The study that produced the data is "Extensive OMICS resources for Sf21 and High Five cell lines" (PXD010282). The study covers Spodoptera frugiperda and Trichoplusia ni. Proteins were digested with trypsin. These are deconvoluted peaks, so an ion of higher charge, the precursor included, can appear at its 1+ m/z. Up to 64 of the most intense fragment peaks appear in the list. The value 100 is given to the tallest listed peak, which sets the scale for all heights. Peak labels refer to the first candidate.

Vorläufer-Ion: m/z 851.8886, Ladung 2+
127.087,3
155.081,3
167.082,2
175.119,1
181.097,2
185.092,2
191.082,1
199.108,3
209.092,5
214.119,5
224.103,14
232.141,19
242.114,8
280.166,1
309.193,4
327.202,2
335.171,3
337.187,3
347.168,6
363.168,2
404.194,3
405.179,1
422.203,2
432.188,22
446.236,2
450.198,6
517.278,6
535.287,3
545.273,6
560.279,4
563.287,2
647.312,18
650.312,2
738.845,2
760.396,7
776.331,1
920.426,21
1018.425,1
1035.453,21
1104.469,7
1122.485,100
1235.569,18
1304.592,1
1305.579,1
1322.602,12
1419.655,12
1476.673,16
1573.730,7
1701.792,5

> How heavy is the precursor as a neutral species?
1701.763 Da, calculated as (m/z − 1.00728) × 2.

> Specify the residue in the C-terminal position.
It is arginine (R).

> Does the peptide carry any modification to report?
Modified: yes (carbamidomethylation on C9).

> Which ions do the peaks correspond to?
| m/z | ion |
|---|---|
| 127.087 | int(PG-CO) |
| 155.081 | int(PG) |
| 167.082 | int(PS-H2O) |
| 175.119 | y1+ |
| 185.092 | int(PS) |
| 199.108 | a2+ |
| 209.092 | b2-H2O+ |
| 214.119 | int(NV) |
| 224.103 | int(GPS-H2O) |
| 232.141 | y2+ |
| 242.114 | int(GPS) |
| 347.168 | y3+ |
| 363.168 | b4-H2O+ |
| 446.236 | y4+ |
| 450.198 | b5-H2O+ |
| 560.279 | y5+ |
| 563.287 | b6-H2O+ |
| 647.312 | y6+ |
| 650.312 | b7-H2O+ |
| 738.845 | y14++ |
| 760.396 | y7+ |
| 920.426 | y8+ |
| 1018.425 | y9-NH3+ |
| 1035.453 | y9+ |
| 1104.469 | y10-H2O+ |
| 1122.485 | y10+ |
| 1235.569 | y11+ |
| 1304.592 | y12-H2O+ |
| 1305.579 | y12-NH3+ |
| 1322.602 | y12+ |
| 1419.655 | y13+ |
| 1476.673 | y14+ |
| 1573.730 | y15+ |

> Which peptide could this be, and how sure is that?
1) EPGPSISDC(cam)ISNVDGR 0.99

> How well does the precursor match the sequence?
-0.1 ppm, based on a calculated m/z of 851.8887.